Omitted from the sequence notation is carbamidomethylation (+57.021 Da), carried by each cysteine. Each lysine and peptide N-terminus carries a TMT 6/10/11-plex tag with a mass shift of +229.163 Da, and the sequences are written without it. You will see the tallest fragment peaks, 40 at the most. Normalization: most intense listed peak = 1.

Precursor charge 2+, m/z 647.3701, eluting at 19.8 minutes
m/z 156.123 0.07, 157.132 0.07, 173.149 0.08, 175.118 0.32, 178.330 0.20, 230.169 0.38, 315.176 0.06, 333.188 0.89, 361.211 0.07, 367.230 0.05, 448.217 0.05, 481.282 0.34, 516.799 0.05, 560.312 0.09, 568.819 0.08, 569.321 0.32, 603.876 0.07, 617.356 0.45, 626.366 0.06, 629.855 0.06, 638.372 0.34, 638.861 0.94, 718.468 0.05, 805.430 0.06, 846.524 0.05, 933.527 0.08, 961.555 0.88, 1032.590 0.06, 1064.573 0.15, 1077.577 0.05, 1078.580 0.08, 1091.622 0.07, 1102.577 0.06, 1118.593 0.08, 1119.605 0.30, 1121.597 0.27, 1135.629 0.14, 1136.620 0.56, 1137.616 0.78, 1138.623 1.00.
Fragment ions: 175.118 (y1) | 230.169 (tag ion) | 315.176 (y3-H2O) | 333.188 (y3) | 361.211 (b1) | 448.217 (y4) | 481.282 (b4++) | 516.799 (b5++) | 560.312 (b6++) | 638.372 (precursor-H2O++) | 638.861 (precursor-NH3++) | 718.468 (b2) | 846.524 (b3) | 933.527 (y6) | 961.555 (b4) | 1032.590 (b5) | 1091.622 (a6) | 1102.577 (b6-NH3) | 1119.605 (b6)
Peptide candidates:
  MKQDASR, confident
Mods: only the fixed ones; Molecular formula: C48[13C]8H98N14[15N]2O16S; Monoisotopic mass: 1292.7277 Da; Precursor error: -1.5 ppm; Explained intensity: 52%; Bonds covered: 6 of 6; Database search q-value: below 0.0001; Species: Homo sapiens; Residues whose order the peaks leave open: none

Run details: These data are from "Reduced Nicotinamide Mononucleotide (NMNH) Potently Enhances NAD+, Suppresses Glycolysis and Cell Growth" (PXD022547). The sample originates from Homo sapiens. Experimental condition: material: cultured cells. Protease for the digest: trypsin. How were the spectra acquired? On Orbitrap Fusion Lumos, using HCD.